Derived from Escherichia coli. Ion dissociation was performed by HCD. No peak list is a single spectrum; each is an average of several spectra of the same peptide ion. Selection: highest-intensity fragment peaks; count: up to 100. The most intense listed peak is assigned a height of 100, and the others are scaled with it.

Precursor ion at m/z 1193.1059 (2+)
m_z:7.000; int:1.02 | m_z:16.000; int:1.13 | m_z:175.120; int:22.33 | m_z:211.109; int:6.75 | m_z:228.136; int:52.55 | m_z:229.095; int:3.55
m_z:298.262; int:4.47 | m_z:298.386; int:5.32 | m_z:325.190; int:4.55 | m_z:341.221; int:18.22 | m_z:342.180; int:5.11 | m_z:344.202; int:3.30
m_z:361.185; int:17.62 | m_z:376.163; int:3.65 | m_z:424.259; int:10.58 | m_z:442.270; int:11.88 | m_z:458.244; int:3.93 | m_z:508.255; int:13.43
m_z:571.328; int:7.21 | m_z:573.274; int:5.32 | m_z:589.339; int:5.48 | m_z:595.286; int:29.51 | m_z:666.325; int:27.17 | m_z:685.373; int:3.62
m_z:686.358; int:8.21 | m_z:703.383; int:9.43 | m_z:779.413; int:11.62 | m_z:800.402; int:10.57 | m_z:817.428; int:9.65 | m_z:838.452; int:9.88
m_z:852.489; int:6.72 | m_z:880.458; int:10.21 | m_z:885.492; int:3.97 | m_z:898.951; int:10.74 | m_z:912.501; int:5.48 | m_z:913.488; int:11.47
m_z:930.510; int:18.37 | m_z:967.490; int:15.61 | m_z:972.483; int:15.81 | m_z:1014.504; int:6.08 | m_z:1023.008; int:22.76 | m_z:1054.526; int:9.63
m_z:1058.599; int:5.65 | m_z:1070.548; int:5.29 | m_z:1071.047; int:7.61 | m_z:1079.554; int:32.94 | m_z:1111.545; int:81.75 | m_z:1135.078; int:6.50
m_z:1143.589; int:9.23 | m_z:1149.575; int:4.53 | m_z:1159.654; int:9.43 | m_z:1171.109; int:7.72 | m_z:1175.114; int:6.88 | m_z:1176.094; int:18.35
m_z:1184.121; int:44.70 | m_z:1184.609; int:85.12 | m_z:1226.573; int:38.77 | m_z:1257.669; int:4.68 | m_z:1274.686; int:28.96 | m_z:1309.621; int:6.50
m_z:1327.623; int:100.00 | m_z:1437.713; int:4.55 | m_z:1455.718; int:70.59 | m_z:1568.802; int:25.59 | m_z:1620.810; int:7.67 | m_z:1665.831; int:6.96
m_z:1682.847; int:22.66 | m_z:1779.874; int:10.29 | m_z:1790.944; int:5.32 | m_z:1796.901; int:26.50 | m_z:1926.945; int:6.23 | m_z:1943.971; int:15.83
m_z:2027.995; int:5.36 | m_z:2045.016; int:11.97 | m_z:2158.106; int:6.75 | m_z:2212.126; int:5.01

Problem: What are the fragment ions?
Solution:
y1 +R 175.120
y3 +GE 361.185
y4 +F 508.255
y5 +S 595.286
y6 +A 666.325
y7 +L 779.413
y8 +T 880.458
y9 +S 967.490
y10 +S 1054.526
y11 +G 1111.545
y12 +D 1226.573
y13 +T 1327.623
y14 +K 1455.718
y15 +L 1568.802
y16 +N 1682.847
y17 +N 1796.901
y17²⁺ 898.951
y18 +F 1943.971
y18²⁺ 972.483
y19 +T 2045.016
y19²⁺ 1023.008
y20 +L 2158.106
y20²⁺ 1079.554
y21²⁺ +Q 1143.589
b2 +VQ 228.136
b3 +L 341.221
b4 +T 442.270
b5 +F 589.339
b6 +N 703.383
b7 +N 817.428
b8 +L 930.510
b9 +K 1058.599
b10 +T 1159.654
b11 +D 1274.686
b17 1790.944
y13-H2O 1309.621
y14-H2O 1437.713
y16-NH3 1665.831
y17-NH3 1779.874
y18-NH3 1926.945
y19-NH3 2027.995
y19-NH3²⁺ 1014.504
y20-H2O²⁺ 1070.548
b2-NH3 211.109
b4-H2O 424.259
b5-H2O 571.328
b6-H2O 685.373
b6-NH3 686.358
b7-NH3 800.402
b8-H2O 912.501
b8-NH3 913.488
precursor-NH3²⁺ 1184.609
internal NN 229.095
internal NNL 342.180
internal FNN 376.163
y20-H2O²⁺ M+1 1071.047

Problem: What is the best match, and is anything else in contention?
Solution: VQLTFNNLKTDGSSTLASFGER
Certainty: 0.99

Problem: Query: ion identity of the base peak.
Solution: You are looking at y13 at m/z 1327.623, which corresponds to the last 13 residues (TDGSSTLASFGER), charge 1+.

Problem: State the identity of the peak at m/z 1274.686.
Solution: Ion b11 is the peak at m/z 1274.686: the first 11 residues (VQLTFNNLKTD), charge 1+.

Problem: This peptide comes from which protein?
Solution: Protein YdgA (ydgA, P77804), residues 210 to 231.

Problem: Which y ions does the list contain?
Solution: y1, y3, y4, y5, y6, y7, y8, y9, y10, y11, y12, y13, y14, y15, y16, y17, y18, y19, y20 and y21.